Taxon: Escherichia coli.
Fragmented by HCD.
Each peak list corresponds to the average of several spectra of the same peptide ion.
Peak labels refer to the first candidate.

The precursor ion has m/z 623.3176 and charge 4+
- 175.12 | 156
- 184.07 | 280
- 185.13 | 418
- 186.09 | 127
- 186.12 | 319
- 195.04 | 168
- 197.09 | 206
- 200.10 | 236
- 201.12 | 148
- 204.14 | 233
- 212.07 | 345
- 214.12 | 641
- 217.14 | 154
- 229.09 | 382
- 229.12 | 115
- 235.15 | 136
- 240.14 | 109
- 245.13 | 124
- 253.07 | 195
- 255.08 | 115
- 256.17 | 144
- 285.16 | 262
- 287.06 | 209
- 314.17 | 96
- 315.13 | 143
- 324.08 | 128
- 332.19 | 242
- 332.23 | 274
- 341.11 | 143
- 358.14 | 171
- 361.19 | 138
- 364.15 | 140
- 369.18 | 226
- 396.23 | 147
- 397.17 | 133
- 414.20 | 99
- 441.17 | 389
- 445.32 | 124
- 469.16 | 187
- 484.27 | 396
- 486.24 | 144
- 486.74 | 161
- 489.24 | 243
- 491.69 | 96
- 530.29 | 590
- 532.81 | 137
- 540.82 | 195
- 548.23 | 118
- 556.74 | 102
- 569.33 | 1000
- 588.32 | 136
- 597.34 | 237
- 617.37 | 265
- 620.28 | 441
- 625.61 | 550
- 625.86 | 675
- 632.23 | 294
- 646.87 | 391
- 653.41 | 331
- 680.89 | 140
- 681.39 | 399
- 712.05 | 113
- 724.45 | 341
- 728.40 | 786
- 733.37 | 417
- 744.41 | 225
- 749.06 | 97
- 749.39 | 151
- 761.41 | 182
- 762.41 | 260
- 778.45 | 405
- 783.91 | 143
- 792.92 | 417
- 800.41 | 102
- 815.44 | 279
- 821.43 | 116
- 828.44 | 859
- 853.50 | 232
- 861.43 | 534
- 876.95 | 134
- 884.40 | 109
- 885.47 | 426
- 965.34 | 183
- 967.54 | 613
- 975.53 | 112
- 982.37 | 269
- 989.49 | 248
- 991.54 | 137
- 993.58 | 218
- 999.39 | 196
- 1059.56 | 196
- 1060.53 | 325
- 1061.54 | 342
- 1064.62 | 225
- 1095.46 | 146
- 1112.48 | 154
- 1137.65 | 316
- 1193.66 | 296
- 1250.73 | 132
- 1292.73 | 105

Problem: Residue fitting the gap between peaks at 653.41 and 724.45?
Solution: The interval measures 71.04 and matches alanine (A), residue mass 71.04.

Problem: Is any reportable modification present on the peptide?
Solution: No, there is none to report.

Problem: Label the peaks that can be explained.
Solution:
212.07 → b2-NH3
229.09 → b2
285.16 → GIN internal
315.13 → NEA internal
332.23 → y3
341.11 → b3-NH3
358.14 → b3
414.20 → GINE internal
445.32 → y4
484.27 → y9++
491.69 → b8-NH3++
540.82 → y10++
548.23 → b9-NH3++
556.74 → b9++
569.33 → y11++
625.86 → y12++
653.41 → y6
680.89 → y13-H2O++
681.39 → y13-NH3++
724.45 → y7
853.50 → y8
967.54 → y9
982.37 → b8-NH3
999.39 → b8
1095.46 → b9-NH3
1112.48 → b9
1137.65 → y11
1250.73 → y12

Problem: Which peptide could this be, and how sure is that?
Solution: NNEFNHENLQLGINEAHALGKK
Match confidence: secure, 99%

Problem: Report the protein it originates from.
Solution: tRNA hydroxylation protein P (trhP, P76403), residues 40 to 61.